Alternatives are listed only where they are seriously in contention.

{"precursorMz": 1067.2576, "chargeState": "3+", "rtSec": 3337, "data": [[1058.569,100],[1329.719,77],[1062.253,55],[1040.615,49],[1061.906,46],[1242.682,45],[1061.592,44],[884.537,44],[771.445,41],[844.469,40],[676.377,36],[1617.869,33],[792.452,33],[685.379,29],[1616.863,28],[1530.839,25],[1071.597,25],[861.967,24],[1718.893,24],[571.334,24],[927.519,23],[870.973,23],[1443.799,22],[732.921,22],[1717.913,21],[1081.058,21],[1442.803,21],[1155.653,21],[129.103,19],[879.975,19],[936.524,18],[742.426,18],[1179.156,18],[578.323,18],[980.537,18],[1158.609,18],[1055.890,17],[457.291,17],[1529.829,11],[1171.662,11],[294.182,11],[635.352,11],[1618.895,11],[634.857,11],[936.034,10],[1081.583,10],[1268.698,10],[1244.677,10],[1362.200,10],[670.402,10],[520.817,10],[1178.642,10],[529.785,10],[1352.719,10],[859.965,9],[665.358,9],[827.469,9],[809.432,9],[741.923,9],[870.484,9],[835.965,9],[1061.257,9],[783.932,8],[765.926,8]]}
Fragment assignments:
- y(1)-H2O, 129.10
- y(4), 457.29
- y(10)(2+), 520.82
- b(9)(2+), 529.79
- y(5), 571.33
- b(10)(2+), 578.32
- b(11)(2+), 634.86
- y(13)(2+), 665.36
- y(6), 670.40
- b(12)-H2O(2+), 676.38
- b(12)(2+), 685.38
- b(13)-H2O(2+), 732.92
- b(13)(2+), 741.92
- y(7), 771.45
- b(14)-NH3(2+), 783.93
- b(14)(2+), 792.45
- b(15)(2+), 835.97
- b(7), 844.47
- b(16)-H2O(2+), 870.48
- b(16)-NH3(2+), 870.97
- y(8), 884.54
- b(17)-NH3(2+), 927.52
- b(17)(2+), 936.03
- y(10), 1040.62
- b(9), 1058.57
- precursor-H2O(3+), 1061.26
- precursor-NH3(3+), 1061.59
- y(21)(2+), 1071.60
- y(11), 1155.65
- b(22)(2+), 1158.61
- y(23)(2+), 1178.64
- y(12), 1242.68
- b(11), 1268.70
- y(13), 1329.72
- b(12)-NH3, 1352.72
- y(14), 1442.80
- y(14) M+1, 1443.80
- y(15), 1529.83
- y(16), 1616.86
- y(16) M+1, 1617.87
- y(17), 1717.91
Matches:
1) KYRIPADVDPLTITSSLSSDGVLTVNGPRK	0.99
Modifications: none; Formula: C140H235N39O46; Monoisotopic mass: 3198.7248 Da; Explained intensity: 71%; Bond coverage: 18 of 29; Order not fixed by the main ion series: K1-D7, V8-D9, G21-V22, G27-K30

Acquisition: Sampled organism(s): Homo sapiens. The protease here was trypsin. MS2 fragmentation method: HCD.